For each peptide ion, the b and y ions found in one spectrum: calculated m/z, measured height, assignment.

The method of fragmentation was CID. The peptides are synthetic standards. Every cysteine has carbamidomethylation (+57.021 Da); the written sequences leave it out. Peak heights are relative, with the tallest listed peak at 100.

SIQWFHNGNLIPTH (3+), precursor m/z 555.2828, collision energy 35
	1197.5800 Th, 1 (b10)
	754.8859 Th, 3 (b13^2)
	732.3625 Th, 100 (y12^2)
	704.3621 Th, 4 (b12^2)
	694.3882 Th, 2 (y6)
	668.3333 Th, 47 (y11^2)
	662.3297 Th, 1 (b5)
	655.8356 Th, 15 (b11^2)
	599.2936 Th, 16 (b10^2)
	580.3453 Th, 6 (y5)
	575.2936 Th, 13 (y10^2)
	542.7516 Th, 9 (b9^2)
	515.2612 Th, 4 (b4)
	501.7594 Th, 8 (y9^2)
	485.7301 Th, 2 (b8^2)
	467.2613 Th, 18 (y4)
	354.1772 Th, 28 (y3)
	329.1819 Th, 6 (b3)
	201.1234 Th, 8 (b2)

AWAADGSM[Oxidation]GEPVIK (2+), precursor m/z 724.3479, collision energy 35
	1301.5830 Th, 21 (b13)
	1190.5721 Th, 30 (y12)
	1188.4990 Th, 12 (b12)
	1119.5350 Th, 30 (y11)
	1048.4979 Th, 41 (y10)
	992.3778 Th, 67 (b10)
	933.4710 Th, 37 (y9)
	876.4495 Th, 11 (y8)
	863.3352 Th, 6 (b9)
	806.3138 Th, 11 (b8)
	789.4175 Th, 14 (y7)
	688.8294 Th, 6 (y13^2)
	659.2784 Th, 6 (b7)
	642.3821 Th, 24 (y6)
	595.7897 Th, 38 (y12^2)
	585.3607 Th, 5 (y5)
	572.2463 Th, 4 (b6)
	560.2712 Th, 6 (y11^2)
	524.7526 Th, 3 (y10^2)
	515.2249 Th, 15 (b5)
	456.3181 Th, 100 (y4)
	400.1979 Th, 8 (b4)
	329.1608 Th, 19 (b3)
	260.1969 Th, 7 (y2)
	258.1237 Th, 16 (b2)

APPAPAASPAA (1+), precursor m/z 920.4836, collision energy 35
	849.4465 Th, 26 (y10)
	831.4359 Th, 27 (b10)
	760.3988 Th, 8 (b9)
	752.3937 Th, 39 (y9)
	663.3461 Th, 100 (b8)
	655.3409 Th, 2 (y8)
	584.3038 Th, 74 (y7)
	576.3140 Th, 48 (b7)
	505.2769 Th, 21 (b6)
	434.2398 Th, 5 (b5)
	345.1768 Th, 2 (y4)
	337.1870 Th, 3 (b4)
	266.1499 Th, 2 (b3)
	258.1448 Th, 1 (y3)

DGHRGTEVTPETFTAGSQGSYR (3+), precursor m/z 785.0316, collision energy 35
	1400.6440 Th, 6 (y13)
	1303.5913 Th, 2 (y12)
	1280.5865 Th, 2 (b12)
	1179.5389 Th, 6 (b11)
	1174.5487 Th, 7 (y11)
	1091.0197 Th, 19 (y20^2)
	1089.9879 Th, 35 (b21^2)
	1073.5011 Th, 13 (y10)
	1008.4563 Th, 15 (b20^2)
	964.9403 Th, 13 (b19^2)
	953.4435 Th, 41 (b9)
	944.4396 Th, 4 (y18^2)
	936.4296 Th, 39 (b18^2)
	926.4326 Th, 37 (y9)
	915.9288 Th, 4 (y17^2)
	872.4003 Th, 15 (b17^2)
	865.4050 Th, 4 (y16^2)
	852.3959 Th, 17 (b8)
	828.8843 Th, 31 (b16^2)
	825.3849 Th, 35 (y8)
	800.3735 Th, 41 (b15^2)
	764.8550 Th, 56 (b14^2)
	754.3478 Th, 100 (y7)
	753.3275 Th, 85 (b7)
	751.3495 Th, 17 (y14^2)
	714.3311 Th, 35 (b13^2)
	700.8257 Th, 39 (y13^2)
	697.3264 Th, 26 (y6)
	640.7969 Th, 24 (b12^2)
	624.2849 Th, 2 (b6)
	610.2944 Th, 13 (y5)
	590.2731 Th, 11 (b11^2)
	587.7780 Th, 4 (y11^2)
	537.2542 Th, 2 (y10^2)
	523.2372 Th, 2 (b5)
	482.2358 Th, 20 (y4)
	477.2254 Th, 15 (b9^2)
	466.2157 Th, 4 (b4)
	463.7200 Th, 4 (y9^2)
	426.7016 Th, 9 (b8^2)
	425.2143 Th, 6 (y3)
	413.1961 Th, 4 (y8^2)
	377.1674 Th, 2 (b7^2)
	338.1823 Th, 6 (y2)
	310.1146 Th, 4 (b3)

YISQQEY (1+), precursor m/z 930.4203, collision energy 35
	767.3570 Th, 3 (y6)
	749.3464 Th, 100 (b6)
	654.2729 Th, 45 (y5)
	620.3038 Th, 49 (b5)
	567.2409 Th, 7 (y4)
	492.2453 Th, 9 (b4)
	439.1823 Th, 23 (y3)
	364.1867 Th, 2 (b3)
	311.1237 Th, 1 (y2)
	277.1547 Th, 2 (b2)

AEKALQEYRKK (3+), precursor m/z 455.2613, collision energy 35
	770.4043 Th, 3 (b7)
	723.4148 Th, 5 (y5)
	646.8697 Th, 7 (y10^2)
	641.3617 Th, 2 (b6)
	609.3355 Th, 34 (b10^2)
	594.3722 Th, 5 (y4)
	582.3484 Th, 100 (y9^2)
	545.2880 Th, 6 (b9^2)
	518.3009 Th, 32 (y8^2)
	513.3031 Th, 6 (b5)
	482.7823 Th, 9 (y7^2)
	431.3089 Th, 14 (y3)
	426.2403 Th, 24 (y6^2)
	400.2191 Th, 5 (b4)
	385.7058 Th, 5 (b7^2)
	362.2110 Th, 2 (y5^2)
	329.1819 Th, 2 (b3)
	321.1845 Th, 2 (b6^2)
	297.6897 Th, 16 (y4^2)
	275.2078 Th, 2 (y2)
	257.1552 Th, 1 (b5^2)
	201.0870 Th, 8 (b2)
	200.6132 Th, 1 (b4^2)
	147.1128 Th, 3 (y1)

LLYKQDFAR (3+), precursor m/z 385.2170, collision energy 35
	636.3100 Th, 2 (y5)
	520.7798 Th, 18 (y8^2)
	464.2378 Th, 100 (y7^2)
	393.2245 Th, 1 (y3)
	246.1561 Th, 2 (y2)
	227.1754 Th, 12 (b2)

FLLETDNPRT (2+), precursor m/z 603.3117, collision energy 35
	1058.5476 Th, 1 (y9)
	945.4636 Th, 100 (y8)
	930.4567 Th, 1 (b8)
	833.4039 Th, 27 (b7)
	832.3795 Th, 71 (y7)
	719.3610 Th, 13 (b6)
	703.3369 Th, 77 (y6)
	543.7825 Th, 39 (b9^2)
	529.7775 Th, 6 (y9^2)
	503.2864 Th, 25 (b4)
	487.2623 Th, 41 (y4)
	473.2354 Th, 41 (y8^2)
	374.2438 Th, 23 (b3)
	373.2194 Th, 42 (y3)
	276.1666 Th, 2 (y2)
	261.1598 Th, 49 (b2)